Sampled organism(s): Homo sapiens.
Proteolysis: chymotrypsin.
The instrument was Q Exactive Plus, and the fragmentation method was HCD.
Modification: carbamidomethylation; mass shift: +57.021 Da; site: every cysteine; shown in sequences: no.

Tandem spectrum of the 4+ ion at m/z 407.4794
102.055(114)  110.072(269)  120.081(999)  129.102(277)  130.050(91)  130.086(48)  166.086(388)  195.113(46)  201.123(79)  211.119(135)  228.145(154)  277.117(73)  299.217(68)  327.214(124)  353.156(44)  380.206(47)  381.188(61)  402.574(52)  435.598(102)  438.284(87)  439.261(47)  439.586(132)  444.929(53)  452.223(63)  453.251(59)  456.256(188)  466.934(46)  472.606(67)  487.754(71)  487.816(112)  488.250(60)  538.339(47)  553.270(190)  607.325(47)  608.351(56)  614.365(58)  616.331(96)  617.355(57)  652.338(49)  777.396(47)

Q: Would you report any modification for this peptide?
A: No, there is none to report.

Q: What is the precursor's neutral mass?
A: From (m/z − 1.00728) × 4 we get 1625.888 Da.

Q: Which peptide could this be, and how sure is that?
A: ARVEPSHKSKIVEF
Match confidence: firm, 99%

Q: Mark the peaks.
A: 120.081: imm. F, 166.086: y1, 110.072: imm. H, 456.256: b4, 228.145: b2, 211.119: b2-NH3, 327.214: b3, 102.055: imm. E, 277.117: y2-H2O, 299.217: a3, 488.250: b9-NH3^2+, 453.251: b8^2+, 617.355: b11^2+, 608.351: b11-H2O^2+, 444.929: b12^3+, 777.396: b7

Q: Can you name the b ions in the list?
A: b2, b3, b4, b7, b8, b11 and b12.

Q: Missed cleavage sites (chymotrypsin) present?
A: It has none.